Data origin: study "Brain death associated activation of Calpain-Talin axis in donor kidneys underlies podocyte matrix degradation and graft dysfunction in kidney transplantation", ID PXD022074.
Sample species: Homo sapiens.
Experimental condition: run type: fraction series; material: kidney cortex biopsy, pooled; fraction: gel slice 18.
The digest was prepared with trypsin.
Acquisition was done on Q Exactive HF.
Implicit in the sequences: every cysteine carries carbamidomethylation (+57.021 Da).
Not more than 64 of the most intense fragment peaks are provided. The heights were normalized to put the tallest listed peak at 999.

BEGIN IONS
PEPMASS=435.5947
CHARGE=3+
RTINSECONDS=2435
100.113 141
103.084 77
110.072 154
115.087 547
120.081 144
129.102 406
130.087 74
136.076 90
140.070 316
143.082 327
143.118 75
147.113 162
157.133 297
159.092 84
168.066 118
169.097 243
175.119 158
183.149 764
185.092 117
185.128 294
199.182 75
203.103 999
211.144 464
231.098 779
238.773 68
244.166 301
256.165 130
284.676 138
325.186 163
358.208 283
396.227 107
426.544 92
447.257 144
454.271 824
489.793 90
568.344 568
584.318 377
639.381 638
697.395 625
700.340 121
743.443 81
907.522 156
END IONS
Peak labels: 147.113 is y(1) +K; 447.257 is y(4) +VNS; 584.318 is y(5) +H; 697.395 is y(6) +L; 907.522 is y(8) +PI; 454.271 is y(8)(2+); 489.793 is y(9)(2+) +A; 143.082 is b(2) +AA; 256.165 is b(3) +I; 129.102 is y(1)-H2O; 130.087 is y(1)-NH3; 115.087 is a(2); 110.072 is Imm-H
Proposed sequence: AAIAAPILHVNSK
Reliability: 0.99
Modified residues: none | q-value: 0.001 | Protein match: Glutathione hydrolase 5 proenzyme (GGT5, P36269) | Residues: 515-527 | Precursor neutral mass: 1303.762 Da | Residues whose order the peaks leave open: P6-I7, V10-S12